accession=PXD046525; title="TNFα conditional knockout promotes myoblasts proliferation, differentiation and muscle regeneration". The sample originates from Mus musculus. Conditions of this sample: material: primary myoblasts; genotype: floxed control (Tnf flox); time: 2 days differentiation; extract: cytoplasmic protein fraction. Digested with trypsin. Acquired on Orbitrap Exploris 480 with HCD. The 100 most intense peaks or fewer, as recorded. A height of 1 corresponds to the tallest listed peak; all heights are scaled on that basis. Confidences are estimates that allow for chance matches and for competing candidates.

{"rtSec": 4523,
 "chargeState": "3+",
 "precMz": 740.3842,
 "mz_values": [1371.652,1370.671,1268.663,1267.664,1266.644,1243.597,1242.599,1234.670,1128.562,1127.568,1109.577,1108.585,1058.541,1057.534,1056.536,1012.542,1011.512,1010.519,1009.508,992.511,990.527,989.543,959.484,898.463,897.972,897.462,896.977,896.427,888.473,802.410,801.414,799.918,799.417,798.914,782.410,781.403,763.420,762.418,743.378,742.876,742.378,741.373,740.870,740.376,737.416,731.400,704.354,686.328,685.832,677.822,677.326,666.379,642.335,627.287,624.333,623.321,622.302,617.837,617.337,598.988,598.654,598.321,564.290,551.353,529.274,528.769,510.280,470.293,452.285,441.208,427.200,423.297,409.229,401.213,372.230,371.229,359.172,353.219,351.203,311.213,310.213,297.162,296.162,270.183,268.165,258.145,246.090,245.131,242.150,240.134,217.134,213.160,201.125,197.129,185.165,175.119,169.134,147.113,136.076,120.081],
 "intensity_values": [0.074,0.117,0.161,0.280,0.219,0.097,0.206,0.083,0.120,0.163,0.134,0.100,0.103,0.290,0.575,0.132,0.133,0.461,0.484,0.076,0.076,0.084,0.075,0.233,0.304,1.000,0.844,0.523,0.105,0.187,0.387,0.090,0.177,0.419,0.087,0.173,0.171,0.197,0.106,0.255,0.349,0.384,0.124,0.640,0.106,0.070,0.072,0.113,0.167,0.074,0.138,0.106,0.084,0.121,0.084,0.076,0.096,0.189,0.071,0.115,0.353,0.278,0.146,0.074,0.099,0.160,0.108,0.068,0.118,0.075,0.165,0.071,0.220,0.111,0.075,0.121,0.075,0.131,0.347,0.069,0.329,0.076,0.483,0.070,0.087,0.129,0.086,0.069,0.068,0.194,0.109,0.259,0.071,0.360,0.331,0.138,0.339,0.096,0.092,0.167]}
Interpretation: [Gln->pyro-Glu]-QALMPVILQDAPSAPGHTPHR
Conf.: 99%
Mods: cyclisation to pyroglutamate on the N-terminus
Calculated monoisotopic mass: 2218.1317 Da
Mass error: -0.4 ppm
Bond coverage: 13 of 20
Protein match: Serine/threonine-protein kinase D2 (Prkd2, Q8BZ03)
Residues: 507-527
Interpreted peaks: 897.462 (b18-17^2), 896.977 (y17^2), 1056.536 (y10), 296.162 (b3), 798.914 (y15^2), 801.414 (y7), 197.129 (int PV), 169.134 (int PV-28), 185.165 (int VI-28), 310.213 (int PVI), 1057.534 (y10 13C), 213.160 (int VI), 409.229 (y3), 1242.599 (y12), 802.410 (y7 13C), 799.417 (y15^2 13C), 685.832 (y13^2), 427.200 (b4), 1127.568 (y11), 528.769 (y10^2), 564.290 (y11^2), 175.119 (y1), 677.326 (y13-17^2), 1109.577 (y11-18), 1128.562 (y11 13C), 1370.671 (y13), 686.328 (y13^2 13C), 401.213 (y7^2), 510.280 (y4), 666.379 (int PVILQD), 888.473 (y17-17^2), 1058.541 (y10 13C2), 529.274 (y10^2 13C), 1243.597 (y12 13C), 799.918 (y15^2 13C2), 268.165 (a3), 297.162 (b3 13C), 623.321 (b6), 959.484 (y9), 677.822 (y13-17^2 13C), 551.353 (int PVILQ), 704.354 (y6), 423.297 (int PVIL), 245.131 (int LM), 311.213 (int PVI 13C), 242.150 (int LQ)